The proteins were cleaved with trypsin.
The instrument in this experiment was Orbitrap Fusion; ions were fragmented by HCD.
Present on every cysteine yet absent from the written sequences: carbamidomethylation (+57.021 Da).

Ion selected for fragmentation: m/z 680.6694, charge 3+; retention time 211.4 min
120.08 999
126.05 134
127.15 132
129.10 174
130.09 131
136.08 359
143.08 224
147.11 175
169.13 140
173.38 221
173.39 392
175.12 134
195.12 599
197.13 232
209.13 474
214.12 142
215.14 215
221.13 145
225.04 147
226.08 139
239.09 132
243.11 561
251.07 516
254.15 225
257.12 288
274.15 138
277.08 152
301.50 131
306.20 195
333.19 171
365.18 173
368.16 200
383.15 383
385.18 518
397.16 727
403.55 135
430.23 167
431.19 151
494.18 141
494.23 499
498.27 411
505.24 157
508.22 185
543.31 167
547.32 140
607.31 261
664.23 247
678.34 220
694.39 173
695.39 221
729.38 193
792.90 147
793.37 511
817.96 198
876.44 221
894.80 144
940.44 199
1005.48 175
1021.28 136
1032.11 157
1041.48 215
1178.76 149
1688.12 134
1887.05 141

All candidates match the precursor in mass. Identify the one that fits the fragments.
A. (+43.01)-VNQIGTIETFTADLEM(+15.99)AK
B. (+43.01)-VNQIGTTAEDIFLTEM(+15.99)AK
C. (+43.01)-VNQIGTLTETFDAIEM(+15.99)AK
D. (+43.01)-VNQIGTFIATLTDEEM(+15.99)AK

Candidate C, (+43.01)-VNQIGTLTETFDAIEM(+15.99)AK. Totals of matched b and y ions: 10 for A, 7 for B, 12 for C and 7 for D.

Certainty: fairly confident
Identified fragments: 120.08: Imm-F | 129.10: y1-H2O | 130.09: y1-NH3 | 143.08: b1 | 147.11: y1 | 257.12: b2 | 365.18: y3 | 368.16: b3-NH3 | 385.18: b3 | 430.23: y4-CH4SO | 494.23: y4 | 498.27: b4 | 543.31: y5-CH4SO | 607.31: y5 | 678.34: y6 | 729.38: y7-CH4SO | 793.37: y7 | 940.44: y8 | 1041.48: y9